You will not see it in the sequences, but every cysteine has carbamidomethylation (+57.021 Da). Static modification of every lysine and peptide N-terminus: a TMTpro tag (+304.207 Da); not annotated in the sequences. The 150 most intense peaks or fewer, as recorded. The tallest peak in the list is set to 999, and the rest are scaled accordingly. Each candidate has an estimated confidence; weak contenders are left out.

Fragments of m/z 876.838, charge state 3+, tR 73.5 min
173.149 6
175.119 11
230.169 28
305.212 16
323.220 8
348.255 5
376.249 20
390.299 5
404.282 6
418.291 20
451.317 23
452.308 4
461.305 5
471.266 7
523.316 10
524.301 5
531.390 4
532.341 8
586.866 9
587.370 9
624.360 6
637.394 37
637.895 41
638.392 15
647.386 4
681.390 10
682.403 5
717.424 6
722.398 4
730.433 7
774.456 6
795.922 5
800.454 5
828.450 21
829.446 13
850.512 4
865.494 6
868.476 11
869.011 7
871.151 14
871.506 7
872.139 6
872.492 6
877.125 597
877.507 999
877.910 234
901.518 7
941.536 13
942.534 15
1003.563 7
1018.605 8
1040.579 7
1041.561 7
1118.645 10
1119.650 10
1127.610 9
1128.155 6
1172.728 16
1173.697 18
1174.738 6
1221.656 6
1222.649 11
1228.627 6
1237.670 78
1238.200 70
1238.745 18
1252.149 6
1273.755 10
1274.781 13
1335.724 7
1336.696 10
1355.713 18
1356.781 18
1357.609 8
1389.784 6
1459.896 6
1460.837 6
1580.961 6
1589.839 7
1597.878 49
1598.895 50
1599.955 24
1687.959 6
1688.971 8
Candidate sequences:
* AFTGFIVEADTPGIQIGRK (90%)
Modified residues: only the fixed ones
Formula: C108[13C]14H196N26[15N]4O33
Calculated monoisotopic mass: 2627.4932 Da
Intensity explained: 11%
Bonds covered: 10 of 18
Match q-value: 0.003
What each peak is:
637.90,y9^2+ iso1
637.39,y9^2+
451.32,y1
828.45,b5
376.25,b1
1355.71,b10
305.21,whole tag
1172.73,y8
638.39,y9^2+ iso2
871.15,parent-NH3^3+
941.54,b6
523.32,b2
681.39,b4
586.87,y8^2+
587.37,y8^2+ iso1
1688.97,y13 iso1
730.43,y11^2+
624.36,b3
1687.96,y13
800.45,a5
348.26,a1

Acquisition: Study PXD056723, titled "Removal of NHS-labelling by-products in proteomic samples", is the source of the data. Species listed for the study: Homo sapiens and Bos taurus. The study develops a post-labelling treatment to reverse over-labelling of serine, threonine and tyrosine residues by NHS-ester isobaric (TMT) reagents, aiming to improve identification and quantitation. A BSA/casein digest was treated with methanol, ammonium hydroxide, hydroxylamine or methylamine, and TMTpro-labelled Expi293 human cell peptides were quenched with Tris, hydroxylamine or methylamine, then pooled and phospho-enriched to test compatibility with phosphopeptides. Tryptic digests labelled with TMTpro, quenched/treated with Tris, hydroxylamine or methylamine (or methanol, ammonium hydroxide for protein mix, 3 h); channels pooled and phosphopeptides enriched with magnetic Zr IMAC beads; LC-MS/MS on Orbitrap Ascend. Conditions of this sample: strain: Expi293; material: cell line tryptic peptides; treatment: Tris quench. The digest was prepared with trypsin. For these measurements the instrument was Orbitrap Ascend and fragmentation was done by HCD.